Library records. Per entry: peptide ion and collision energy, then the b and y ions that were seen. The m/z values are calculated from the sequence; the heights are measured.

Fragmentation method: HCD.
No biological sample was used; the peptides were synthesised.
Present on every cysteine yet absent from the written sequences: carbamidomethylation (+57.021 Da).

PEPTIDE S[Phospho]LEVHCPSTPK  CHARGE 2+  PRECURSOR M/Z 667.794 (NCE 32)
[
  147.1128,180 y1
  244.1656,999 y2
  281.0897,110 b2
  345.2133,60 y3
  410.1323,130 b3
  413.6974,190 y7²⁺
  463.2317,260 y8²⁺
  527.7529,130 y9²⁺
  529.2980,360 y5
  584.2950,100 y10²⁺
  689.3287,410 y6
  826.3876,480 y7
  925.4560,370 y8
  1054.4987,70 y9
]

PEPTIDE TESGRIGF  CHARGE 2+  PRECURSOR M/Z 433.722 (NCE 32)
[
  166.0863,80 y1
  223.1077,40 y2
  231.0975,130 b2
  336.1918,20 y3
  492.2929,10 y4
  531.2521,20 b5
  549.3143,90 y5
  636.3464,999 y6
  765.3890,150 y7
]

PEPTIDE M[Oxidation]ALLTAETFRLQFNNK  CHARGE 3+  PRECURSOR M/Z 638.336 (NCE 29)
[
  147.1128,80 y1
  219.0798,470 b2
  261.1557,70 y2
  332.1638,519 b3
  375.1987,50 y3
  445.2479,40 b4
  460.2591,20 y7²⁺
  522.2671,70 y4
  546.2956,10 b5
  584.3171,60 y9²⁺
  617.3327,480 b6
  632.3419,40 b11²⁺
  648.8384,90 y10²⁺
  650.3256,20 y5
  684.3569,300 y11²⁺
  734.8808,839 y12²⁺
  763.4097,30 y6
  791.4229,999 y13²⁺
  847.9648,549 y14²⁺
  883.4834,160 y15²⁺
  919.5108,20 y7
  1066.5792,30 y8
  1150.5925,10 b10
  1167.6270,40 y9
  1296.6696,20 y10
  1367.7067,20 y11
  1468.7543,20 y12
]

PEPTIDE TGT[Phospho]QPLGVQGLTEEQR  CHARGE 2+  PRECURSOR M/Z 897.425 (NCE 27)
[
  175.1190,50 y1
  303.1775,80 y2
  340.0904,50 b3
  432.2201,40 y3
  468.1490,60 b4
  561.2627,50 y4
  662.3104,180 y5
  663.8542,599 y12²⁺
  678.2858,50 b6
  727.8835,440 y13²⁺
  775.3945,60 y6
  832.4159,330 y7
  834.3757,30 b8
  960.4745,420 y8
  962.4343,20 b9
  1059.5430,170 y9
  1116.5643,450 y10
  1229.6484,70 y11
  1326.7012,999 y12
  1454.7598,70 y13
]

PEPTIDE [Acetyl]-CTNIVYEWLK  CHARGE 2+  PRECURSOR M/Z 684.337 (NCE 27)
[
  147.1128,110 y1
  260.1969,120 y2
  304.0962,70 b2
  418.1391,270 b3
  446.2762,160 y3
  531.2231,500 b4
  575.3188,200 y4
  583.3162,110 y9²⁺
  738.3821,639 y5
  793.3549,50 b6
  837.4505,999 y6
  950.5346,210 y7
  1064.5775,190 y8
  1165.6252,370 y9
]

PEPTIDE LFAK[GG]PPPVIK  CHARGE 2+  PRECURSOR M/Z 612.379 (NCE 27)
[
  147.1128,30 y1
  260.1969,20 y2
  261.1598,120 b2
  332.1969,50 b3
  446.7844,110 y7²⁺
  456.3181,30 y4
  482.3029,150 y8²⁺
  553.3708,60 y5
  555.8372,90 y9²⁺
  574.3348,250 b4
  650.4236,999 y6
  671.3875,10 b5
  892.5615,70 y7
  963.5986,130 y8
  964.5615,50 b8
  1077.6455,10 b9
]

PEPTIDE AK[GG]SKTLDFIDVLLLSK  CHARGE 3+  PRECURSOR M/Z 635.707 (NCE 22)
[
  147.1128,30 y1
  234.1448,110 y2
  314.1823,80 b2
  347.2289,80 y3
  372.2242,70 b6²⁺
  394.2498,10 y7²⁺
  401.2143,10 b3
  429.7376,190 b7²⁺
  450.7919,100 y8²⁺
  460.3130,170 y4
  503.2718,539 b8²⁺
  524.3260,80 y9²⁺
  559.8138,599 b9²⁺
  573.3970,190 y5
  581.8395,20 y10²⁺
  617.3273,420 b10²⁺
  630.3569,80 b5
  666.8615,270 b11²⁺
  672.4655,190 y6
  723.4036,200 b12²⁺
  743.4410,60 b6
  779.9456,150 b13²⁺
  787.4924,999 y7
  796.4689,170 y14²⁺
  836.4876,90 b14²⁺
  858.4680,110 b7
  880.0037,30 b15²⁺
  900.5764,240 y8
  1005.5364,250 b8
  1047.6449,70 y9
  1118.6205,20 b9
  1162.6718,60 y10
  1233.6473,20 b10
]

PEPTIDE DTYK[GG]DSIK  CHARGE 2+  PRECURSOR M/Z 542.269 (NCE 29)
[
  147.1128,330 y1
  217.0819,330 b2
  260.1969,60 y2
  347.2289,190 y3
  434.2322,559 y6²⁺
  462.2558,410 y4
  484.7560,250 y7²⁺
  622.2831,60 b4
  704.3937,839 y5
  737.3101,30 b5
  824.3421,30 b6
  867.4570,999 y6
  937.4261,30 b7
  968.5048,20 y7
]

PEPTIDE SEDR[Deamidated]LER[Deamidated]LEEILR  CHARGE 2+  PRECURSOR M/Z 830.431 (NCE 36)
[
  175.1190,360 y1
  217.0819,490 b2
  288.2030,230 y2
  332.1089,420 b3
  401.2871,260 y3
  489.1940,90 b4
  530.3297,410 y4
  602.2780,10 b5
  659.3723,619 y5
  731.3206,20 b6
  772.4564,999 y6
  929.5414,150 y7
  1058.5841,230 y8
  1171.6681,140 y9
]

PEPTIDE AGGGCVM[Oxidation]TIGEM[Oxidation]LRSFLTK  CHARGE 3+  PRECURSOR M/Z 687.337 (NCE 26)
[
  129.0659,80 b2
  147.1128,80 y1
  186.0873,80 b3
  243.1088,80 b4
  248.1605,40 y2
  403.1394,160 b5
  502.2079,120 b6
  599.3184,519 y10²⁺
  649.2432,40 b7
  655.8605,240 y11²⁺
  706.3843,480 y12²⁺
  779.9020,999 y13²⁺
  829.4362,759 y14²⁺
  909.4515,240 y15²⁺
  937.9623,80 y16²⁺
  966.4730,240 y17²⁺
  994.9838,120 y18²⁺
]

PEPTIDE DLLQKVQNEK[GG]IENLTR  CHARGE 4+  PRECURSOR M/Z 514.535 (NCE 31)
[
  175.1190,130 y1
  229.1183,699 b2
  276.1666,280 y2
  342.2024,80 b3
  373.2138,40 y6²⁺
  389.2507,200 y3
  470.2609,40 b4
  494.2827,170 y7²⁺
  503.2936,509 y4
  558.8040,70 y8²⁺
  571.9796,270 y13³⁺
  598.3559,569 b5
  609.6743,619 y14³⁺
  615.8255,140 y9²⁺
  632.3362,999 y5
  679.8548,90 y10²⁺
  712.3988,20 b11²⁺
  729.3890,170 y11²⁺
  745.4203,599 y6
  776.9201,20 b12²⁺
  793.4365,809 y12²⁺
  857.4658,210 y13²⁺
  987.5582,100 y7
  1230.6437,30 y9
]

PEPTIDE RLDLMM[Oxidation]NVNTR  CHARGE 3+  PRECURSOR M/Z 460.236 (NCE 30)
[
  175.1190,180 y1
  276.1666,100 y2
  375.6818,10 y6²⁺
  385.2194,539 b3
  388.6933,70 b6²⁺
  390.2096,799 y3
  489.2780,270 y4
  495.2490,20 b8²⁺
  498.3035,999 b4
  603.3209,629 y5
  629.3439,989 b5
  750.3563,170 y6
  776.3793,160 b6
  890.4222,160 b7
]

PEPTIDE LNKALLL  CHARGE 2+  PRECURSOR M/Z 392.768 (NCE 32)
[
  132.1019,999 y1
  228.1343,150 b2
  245.1860,250 y2
  356.2292,260 b3
  427.2664,759 b4
  540.3504,789 b5
  557.4021,190 y5
  653.4344,140 b6
  671.4450,270 y6
]